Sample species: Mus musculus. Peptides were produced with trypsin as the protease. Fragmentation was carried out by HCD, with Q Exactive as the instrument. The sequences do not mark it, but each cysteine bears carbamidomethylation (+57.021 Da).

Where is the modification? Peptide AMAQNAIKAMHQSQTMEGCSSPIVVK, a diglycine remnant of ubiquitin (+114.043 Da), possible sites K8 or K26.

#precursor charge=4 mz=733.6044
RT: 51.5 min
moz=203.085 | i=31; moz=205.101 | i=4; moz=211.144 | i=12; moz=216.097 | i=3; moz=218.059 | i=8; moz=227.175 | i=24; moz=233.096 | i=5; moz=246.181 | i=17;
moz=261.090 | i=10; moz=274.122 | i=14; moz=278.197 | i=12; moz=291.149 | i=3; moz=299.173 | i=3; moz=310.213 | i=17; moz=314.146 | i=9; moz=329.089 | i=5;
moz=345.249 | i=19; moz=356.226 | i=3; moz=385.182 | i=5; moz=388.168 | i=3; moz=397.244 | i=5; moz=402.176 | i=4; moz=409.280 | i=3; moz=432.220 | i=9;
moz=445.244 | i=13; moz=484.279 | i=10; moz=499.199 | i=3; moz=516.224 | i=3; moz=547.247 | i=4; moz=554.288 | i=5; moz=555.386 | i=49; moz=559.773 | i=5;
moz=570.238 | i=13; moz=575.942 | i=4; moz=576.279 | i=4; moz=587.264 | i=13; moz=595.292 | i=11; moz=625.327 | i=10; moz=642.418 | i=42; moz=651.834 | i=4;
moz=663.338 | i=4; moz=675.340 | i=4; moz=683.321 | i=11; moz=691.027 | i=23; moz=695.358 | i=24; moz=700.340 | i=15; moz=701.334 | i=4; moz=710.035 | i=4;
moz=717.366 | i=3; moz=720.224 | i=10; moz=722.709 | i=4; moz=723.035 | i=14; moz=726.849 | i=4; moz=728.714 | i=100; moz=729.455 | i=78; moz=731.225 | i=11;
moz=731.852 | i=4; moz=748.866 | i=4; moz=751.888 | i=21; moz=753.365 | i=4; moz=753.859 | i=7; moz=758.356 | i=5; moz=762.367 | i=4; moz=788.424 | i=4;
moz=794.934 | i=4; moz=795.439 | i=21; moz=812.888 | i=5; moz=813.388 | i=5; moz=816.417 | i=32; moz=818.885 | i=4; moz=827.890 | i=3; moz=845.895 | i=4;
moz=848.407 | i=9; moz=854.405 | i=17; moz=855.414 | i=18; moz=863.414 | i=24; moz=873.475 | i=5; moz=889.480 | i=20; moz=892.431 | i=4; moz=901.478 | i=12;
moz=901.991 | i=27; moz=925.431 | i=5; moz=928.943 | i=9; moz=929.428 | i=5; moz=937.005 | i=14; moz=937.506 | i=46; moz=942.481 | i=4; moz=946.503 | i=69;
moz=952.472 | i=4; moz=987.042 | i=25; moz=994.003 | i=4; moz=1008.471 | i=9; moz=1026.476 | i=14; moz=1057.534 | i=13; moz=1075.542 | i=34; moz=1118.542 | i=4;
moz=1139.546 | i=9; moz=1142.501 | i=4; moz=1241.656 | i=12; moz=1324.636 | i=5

Ion(s) y5 at 555.386, y7 at 729.455 and y9 at 946.503: match for K8, no match for K26. AMAQNAIK[GG]AMHQSQTMEGCSSPIVVK, with K8 as the site.

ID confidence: secure, 99%
Matched peaks: 246.18 [y2] | 345.25 [y3] | 555.39 [y5] | 278.20 [y5^2] | 642.42 [y6] | 729.46 [y7] | 889.48 [y8] | 445.24 [y8^2] | 946.50 [y9] | 1075.54 [y10] | 203.09 [b2] | 274.12 [b3] | 402.18 [b4] | 516.22 [b5] | 587.26 [b6] | 700.34 [b7] | 942.48 [b8] | 748.87 [b13^2] | 812.89 [b14^2] | 863.41 [b15^2] | 575.94 [b15^3] | 356.23 [y7-H2O^2] | 1057.53 [y10-H2O] | 499.20 [b5-NH3] | 570.24 [b6-NH3] | 683.32 [b7-NH3] | 854.41 [b15-H2O^2] | 205.10 [internal-TM-CO] | 211.14 [internal-PI] | 216.10 [internal-QS] | 218.06 [internal-GC] | 233.10 [internal-TM] | 261.09 [internal-ME] | 299.17 [internal-NAI] | 310.21 [internal-PIV] | 314.15 [internal-AQN] | 385.18 [internal-AQNA] | 397.24 [internal-SPIV] | 409.28 [internal-PIVV] | 576.28 [b15^3 iso1] | 813.39 [b14^2 iso1]